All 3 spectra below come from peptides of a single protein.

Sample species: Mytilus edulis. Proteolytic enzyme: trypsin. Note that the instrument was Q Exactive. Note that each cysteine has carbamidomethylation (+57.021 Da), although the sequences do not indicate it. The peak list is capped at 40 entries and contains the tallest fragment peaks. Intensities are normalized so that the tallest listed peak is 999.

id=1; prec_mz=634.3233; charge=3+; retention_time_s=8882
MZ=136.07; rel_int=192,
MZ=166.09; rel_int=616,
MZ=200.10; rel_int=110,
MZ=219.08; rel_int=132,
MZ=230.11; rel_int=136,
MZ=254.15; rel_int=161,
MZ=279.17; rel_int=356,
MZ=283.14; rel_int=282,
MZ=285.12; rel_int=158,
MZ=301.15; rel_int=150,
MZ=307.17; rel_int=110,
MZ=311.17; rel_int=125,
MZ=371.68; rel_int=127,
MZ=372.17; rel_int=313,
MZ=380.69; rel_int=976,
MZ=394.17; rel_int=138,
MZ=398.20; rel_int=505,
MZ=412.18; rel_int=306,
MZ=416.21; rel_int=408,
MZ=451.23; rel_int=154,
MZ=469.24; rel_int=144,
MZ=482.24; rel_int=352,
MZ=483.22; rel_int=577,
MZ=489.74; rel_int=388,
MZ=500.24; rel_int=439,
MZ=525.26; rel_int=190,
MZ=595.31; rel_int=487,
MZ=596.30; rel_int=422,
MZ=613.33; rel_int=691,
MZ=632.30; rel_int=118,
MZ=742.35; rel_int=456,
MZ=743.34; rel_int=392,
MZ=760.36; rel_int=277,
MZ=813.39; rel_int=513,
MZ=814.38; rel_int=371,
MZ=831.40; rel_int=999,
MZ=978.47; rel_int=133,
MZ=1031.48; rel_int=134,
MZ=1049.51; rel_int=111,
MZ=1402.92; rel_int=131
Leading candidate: QATQALM[Oxidation]AFASASGLGTIF, probability 99%
Peak identities: 831.40 b8 | 613.33 b6 | 166.09 y1 | 483.22 b5-NH3 | 813.39 b8-H2O | 595.31 b6-H2O | 742.35 b7-H2O | 500.24 b5 | 596.30 b6-NH3 | 743.34 b7-NH3 | 814.38 b8-NH3 | 279.17 y2 | 482.24 b5-H2O | 412.18 b4-NH3 | 283.14 b3-H2O | 760.36 b7 | 301.15 b3 | 230.11 TQ internal | 978.47 b9 | 219.08 M[Oxidation]A internal | 1049.51 b10 | 200.10 b2

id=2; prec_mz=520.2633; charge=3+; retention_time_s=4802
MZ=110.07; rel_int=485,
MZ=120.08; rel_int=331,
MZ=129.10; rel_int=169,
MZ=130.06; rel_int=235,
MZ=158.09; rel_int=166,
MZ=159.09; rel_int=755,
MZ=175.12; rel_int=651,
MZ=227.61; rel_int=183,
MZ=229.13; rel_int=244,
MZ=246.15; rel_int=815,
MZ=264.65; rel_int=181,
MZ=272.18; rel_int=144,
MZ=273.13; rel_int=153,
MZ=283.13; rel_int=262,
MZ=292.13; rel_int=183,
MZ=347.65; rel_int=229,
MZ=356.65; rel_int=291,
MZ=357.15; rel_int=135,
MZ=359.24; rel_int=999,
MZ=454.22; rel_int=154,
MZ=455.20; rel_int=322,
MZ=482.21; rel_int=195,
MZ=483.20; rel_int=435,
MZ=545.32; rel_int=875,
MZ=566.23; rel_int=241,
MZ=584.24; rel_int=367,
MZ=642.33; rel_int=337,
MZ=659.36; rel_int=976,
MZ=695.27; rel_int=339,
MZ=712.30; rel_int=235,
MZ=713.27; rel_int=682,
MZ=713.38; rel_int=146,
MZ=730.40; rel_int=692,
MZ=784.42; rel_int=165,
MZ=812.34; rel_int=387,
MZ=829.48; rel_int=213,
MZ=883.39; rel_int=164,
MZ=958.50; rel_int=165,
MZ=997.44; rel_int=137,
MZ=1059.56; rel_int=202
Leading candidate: QSFHTEVANWIAR, probability 99%
Peak identities: 359.24 y3 | 659.36 y5 | 545.32 y4 | 246.15 y2 | 159.09 immonium W | 175.12 y1 | 110.07 immonium H | 483.20 b4-NH3 | 584.24 b5-NH3 | 642.33 y5-NH3 | 120.08 immonium F | 356.65 b6-H2O^2+ | 229.13 y2-NH3 | 712.30 b6-H2O | 1059.56 y9 | 482.21 b4-H2O | 292.13 b5-H2O^2+ | 264.65 y4-NH3^2+ | 158.09 y1-NH3 | 958.50 y8 | 883.39 b8-NH3 | 997.44 b9-NH3

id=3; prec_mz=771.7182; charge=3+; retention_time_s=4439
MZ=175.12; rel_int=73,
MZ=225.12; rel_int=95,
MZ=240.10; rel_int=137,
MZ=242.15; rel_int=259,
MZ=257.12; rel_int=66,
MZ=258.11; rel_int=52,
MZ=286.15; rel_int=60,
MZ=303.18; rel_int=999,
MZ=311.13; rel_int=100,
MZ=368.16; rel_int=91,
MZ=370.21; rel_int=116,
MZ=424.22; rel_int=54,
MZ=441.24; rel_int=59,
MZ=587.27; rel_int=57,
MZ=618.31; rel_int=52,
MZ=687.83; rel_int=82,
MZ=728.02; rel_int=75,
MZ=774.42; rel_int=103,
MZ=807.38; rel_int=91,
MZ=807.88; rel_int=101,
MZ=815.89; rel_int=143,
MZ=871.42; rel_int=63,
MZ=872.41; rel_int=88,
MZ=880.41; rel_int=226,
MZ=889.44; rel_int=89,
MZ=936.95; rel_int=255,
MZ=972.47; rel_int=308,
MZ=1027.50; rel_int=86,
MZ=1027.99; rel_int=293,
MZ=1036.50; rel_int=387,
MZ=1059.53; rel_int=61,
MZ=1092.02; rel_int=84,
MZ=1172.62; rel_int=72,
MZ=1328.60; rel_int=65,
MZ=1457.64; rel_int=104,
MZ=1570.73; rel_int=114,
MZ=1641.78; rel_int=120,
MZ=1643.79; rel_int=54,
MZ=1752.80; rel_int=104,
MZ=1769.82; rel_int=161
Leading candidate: IQQALEQQIQEDDRLSDQR, probability 99%
Peak identities: 303.18 y2 | 1036.50 y17^2+ | 972.47 y16^2+ | 1027.99 y17-NH3^2+ | 242.15 b2 | 936.95 y15^2+ | 880.41 y14^2+ | 815.89 y13^2+ | 240.10 EQ-H2O internal | 370.21 b3 | 774.42 y6 | 807.88 y13-NH3^2+ iso1 | 225.12 b2-NH3 | 807.38 y13-NH3^2+ | 889.44 y7 | 872.41 y7-NH3 | 1092.02 y18-NH3^2+ | 687.83 y11^2+ | 175.12 y1 | 257.12 QQ internal | 286.15 y2-NH3 | 441.24 b4 | 424.22 b4-NH3 | 258.11 EQ internal | 618.31 y5

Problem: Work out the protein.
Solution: MICOS complex subunit MIC60 (MEDL_49631, A0A8S3TUH2).

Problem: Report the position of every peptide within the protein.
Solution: IQQALEQQIQEDDRLSDQR (385-403), QSFHTEVANWIAR (477-489), QATQALMAFASASGLGTIF (686-704).

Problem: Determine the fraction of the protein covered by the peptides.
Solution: Of the 704 residues in the protein, the peptides cover 51, or 7%.